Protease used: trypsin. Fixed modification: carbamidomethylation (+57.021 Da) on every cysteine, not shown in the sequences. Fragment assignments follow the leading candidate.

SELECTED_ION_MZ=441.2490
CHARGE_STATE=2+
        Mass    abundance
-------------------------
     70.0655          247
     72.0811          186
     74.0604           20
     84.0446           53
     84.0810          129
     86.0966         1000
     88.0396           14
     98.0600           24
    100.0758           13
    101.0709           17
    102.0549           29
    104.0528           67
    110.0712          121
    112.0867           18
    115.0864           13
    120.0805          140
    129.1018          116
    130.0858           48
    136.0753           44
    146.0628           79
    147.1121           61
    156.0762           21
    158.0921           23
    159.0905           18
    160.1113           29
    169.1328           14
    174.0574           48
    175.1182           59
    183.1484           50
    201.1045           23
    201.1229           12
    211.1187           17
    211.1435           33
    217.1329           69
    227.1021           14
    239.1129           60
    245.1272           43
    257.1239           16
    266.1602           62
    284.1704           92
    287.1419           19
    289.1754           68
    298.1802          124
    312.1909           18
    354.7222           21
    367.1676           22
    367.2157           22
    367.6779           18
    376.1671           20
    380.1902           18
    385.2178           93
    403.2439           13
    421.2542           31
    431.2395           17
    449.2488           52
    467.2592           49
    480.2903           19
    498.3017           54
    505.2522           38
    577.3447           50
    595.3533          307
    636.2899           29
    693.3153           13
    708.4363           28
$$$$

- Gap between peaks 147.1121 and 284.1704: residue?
  That is a gap of 137.0583, so it matches histidine (H) (residue mass 137.0589).

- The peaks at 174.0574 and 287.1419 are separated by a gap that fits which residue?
  With a residue mass of 113.0841, leucine or isoleucine (L/I) matches the gap of 113.0845.

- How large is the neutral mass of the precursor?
  Computed: 880.483 Da. Method: (m/z − 1.00728) × 2.

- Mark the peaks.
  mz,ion
147.1121,y1
284.1704,y2
385.2178,y3
498.3017,y4
595.3533,y5
298.1802,y5++
708.4363,y6
354.7222,y6++
174.0574,b1
287.1419,b2
129.1018,y1-H2O
130.0858,y1-NH3
266.1602,y2-H2O
480.2903,y4-H2O
577.3447,y5-H2O
289.1754,y5-H2O++
146.0628,a1
183.1484,internal LP-CO
211.1187,internal TH-CO
211.1435,internal LP
239.1129,internal TH
312.1909,internal PLT
449.2488,internal PLTH
70.0655,imm(P)
74.0604,imm(T)
84.0810,imm(K-NH3)
86.0966,imm(L/I)
104.0528,imm(M)
110.0712,imm(H)

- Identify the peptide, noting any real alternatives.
  - (ac)-MLPLTHK [0.99]

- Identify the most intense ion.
  m/z 86.0966, ion imm(L/I), the immonium ion of leucine or isoleucine.

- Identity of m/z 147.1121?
  Peak m/z 147.1121 -> y1: the last residue (K), charge 1+.

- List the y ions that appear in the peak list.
  y1, y2, y3, y4, y5 and y6.